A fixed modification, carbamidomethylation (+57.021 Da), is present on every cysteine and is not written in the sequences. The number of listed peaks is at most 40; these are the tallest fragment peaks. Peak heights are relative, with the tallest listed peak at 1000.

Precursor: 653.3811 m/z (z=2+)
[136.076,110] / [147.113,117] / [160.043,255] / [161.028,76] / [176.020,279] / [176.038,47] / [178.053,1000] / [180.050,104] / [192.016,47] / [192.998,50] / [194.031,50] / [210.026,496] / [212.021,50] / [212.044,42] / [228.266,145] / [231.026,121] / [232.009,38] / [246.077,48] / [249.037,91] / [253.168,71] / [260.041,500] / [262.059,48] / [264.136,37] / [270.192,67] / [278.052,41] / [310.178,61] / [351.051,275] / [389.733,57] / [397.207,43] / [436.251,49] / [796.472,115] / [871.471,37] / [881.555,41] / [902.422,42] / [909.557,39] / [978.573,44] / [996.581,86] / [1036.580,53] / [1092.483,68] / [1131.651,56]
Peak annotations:
y1 +K 147.113
y2 +Y 310.178
y3 +S 397.207
y9 1036.580
b2 +IR 270.192
b7 796.472
b8 +L 909.557
b9 +S 996.581
b2-NH3 253.168
b7-H2O++ 389.733
b9-H2O 978.573
a8 881.555
immonium Y 136.076
Ranked matches:
1) IRPVTTQLSYK: 0.99
Formula: C59H100N16O17; Theoretical neutral mass: 1304.7452 Da; Backbone bonds with an ion: 5 of 10; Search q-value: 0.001

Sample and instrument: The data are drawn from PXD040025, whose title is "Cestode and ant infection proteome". Derived from Temnothorax nylanderi. Haemolymph in ammonium bicarbonate, reduced (DTT), alkylated (iodoacetamide), LysC/trypsin digested, C18 StageTip; nanoLC 50 cm C18, 90 min gradient, Orbitrap Exploris 480 Top20 DDA with HCD. Peptides were produced with trypsin as the protease. Note that fragmentation was by HCD.